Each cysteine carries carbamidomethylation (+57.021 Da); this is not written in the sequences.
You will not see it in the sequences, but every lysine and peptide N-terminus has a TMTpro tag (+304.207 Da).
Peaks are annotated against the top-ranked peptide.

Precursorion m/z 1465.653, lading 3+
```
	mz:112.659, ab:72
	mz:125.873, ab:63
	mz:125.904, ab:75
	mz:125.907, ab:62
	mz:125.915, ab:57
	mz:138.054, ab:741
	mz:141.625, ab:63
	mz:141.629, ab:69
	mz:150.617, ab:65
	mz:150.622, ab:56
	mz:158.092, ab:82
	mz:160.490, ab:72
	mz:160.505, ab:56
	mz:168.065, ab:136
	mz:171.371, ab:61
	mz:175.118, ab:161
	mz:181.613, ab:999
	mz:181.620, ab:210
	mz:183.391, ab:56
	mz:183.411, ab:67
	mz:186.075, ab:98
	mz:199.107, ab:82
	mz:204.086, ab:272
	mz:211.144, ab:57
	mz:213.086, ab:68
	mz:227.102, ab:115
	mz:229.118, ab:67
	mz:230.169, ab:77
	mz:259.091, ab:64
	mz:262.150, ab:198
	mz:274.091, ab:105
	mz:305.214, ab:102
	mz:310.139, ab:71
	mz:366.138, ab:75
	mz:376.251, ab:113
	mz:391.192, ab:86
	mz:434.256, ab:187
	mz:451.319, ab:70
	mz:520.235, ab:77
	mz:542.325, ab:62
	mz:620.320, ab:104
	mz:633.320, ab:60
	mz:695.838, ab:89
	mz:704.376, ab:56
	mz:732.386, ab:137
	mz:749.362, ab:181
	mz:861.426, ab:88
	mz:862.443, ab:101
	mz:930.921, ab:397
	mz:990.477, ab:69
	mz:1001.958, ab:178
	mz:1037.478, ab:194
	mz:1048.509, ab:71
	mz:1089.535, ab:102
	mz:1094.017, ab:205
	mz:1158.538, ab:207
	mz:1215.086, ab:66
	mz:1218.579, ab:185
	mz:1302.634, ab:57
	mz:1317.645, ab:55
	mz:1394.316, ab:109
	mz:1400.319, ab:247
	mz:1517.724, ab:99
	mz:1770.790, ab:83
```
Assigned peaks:
y1-NH3	158.092
y1	175.118
int PE-CO	199.107
int PE	227.102
int VE	229.118
int EE	259.091
y2	262.150
tag ion	305.214
y3	391.192
b1	434.256
y4	520.235
b3	620.320
y5	633.320
b10++	695.838
y6	732.386
b4	749.362
y7	861.426
b5	862.443
b14++	930.921
y8	990.477
b16++	1001.958
b17++	1037.478
b7	1048.509
y9	1089.535
b18++	1094.017
b19++	1158.538
b20++	1215.086
y10	1218.579
y11	1317.645
y13	1517.724
Possible identities:
1) EGEELGEGERPEEDAAALELS[+79.9663]S[+79.9663]DEAVEVEEVIEESR [0.90]
Calculated mass: 4393.9060 Da
Share of listed intensity explained: 45%
Bonds covered: 24 of 35
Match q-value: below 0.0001
Organism: Homo sapiens
Order not fixed by the main ion series: G2-E3, G6-E7, G8-R10, P11-D14, S21-D23, E24-A25

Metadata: The biological material was derived from Homo sapiens. The sample: strain: RPE1; material: cells; tmt mix: wild type and Cdh1 mutant, barasertib and untreated. The protein sample was treated with trypsin for digestion. These are HCD spectra acquired on Orbitrap Eclipse.